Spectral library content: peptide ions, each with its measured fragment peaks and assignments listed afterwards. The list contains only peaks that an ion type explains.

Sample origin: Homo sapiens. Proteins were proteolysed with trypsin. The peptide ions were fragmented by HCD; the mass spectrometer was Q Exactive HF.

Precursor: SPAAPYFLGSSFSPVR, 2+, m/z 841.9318
120.0807 150 imm. F
136.0756 131 imm. Y
141.1021 49 internal-PA-CO
157.0970 173 a2
169.0970 129 internal-PA
175.1188 124 y1
185.0919 259 b2
233.1284 129 internal-PY-CO
238.1183 168 b3-H2O
240.1340 122 internal-PAA
256.1291 744 b3
258.1446 28 internal-LGS
261.1233 151 internal-PY
299.1712 118 a4
309.1554 80 b4-H2O
327.1659 290 b4
332.1615 28 internal-APY
354.2142 34 y3-NH3
371.2399 37 y3
408.1910 132 internal-PYF
678.8506 48 y12 2+
692.3728 53 y6
779.4040 52 y7
836.4251 326 y8
949.5093 232 y9
1096.5793 202 y10
1259.6439 113 y11
1356.6951 999 y12
1427.7299 93 y13
1498.7686 82 y14
Estimated confidence: 0.99

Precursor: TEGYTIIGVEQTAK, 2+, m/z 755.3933
129.1021 250 y1-H2O
130.0862 92 y1-NH3
136.0756 315 imm. Y
147.1126 175 y1
187.1439 74 internal-TI-CO
199.1803 186 internal-II-CO
201.1234 75 y2-NH3
203.1024 667 a2
213.0878 78 b2-H2O
215.1388 94 internal-TI
218.1499 84 y2
227.1747 78 internal-II
231.0975 655 b2
270.1085 85 b3-H2O
288.1187 590 b3
304.1290 171 internal-GYT-H2O
319.1977 129 y3
322.1398 173 internal-GYT
423.1860 208 a4
433.1715 106 b4-H2O
447.2563 154 y4
451.1821 81 b4
534.2191 128 b5-H2O
576.2988 240 y5
647.3051 129 b6-H2O
675.3646 88 y6
732.3880 999 y7
845.4716 869 y8
958.5569 361 y9
1059.6030 470 y10
1279.6864 248 y12
Estimated confidence: 0.99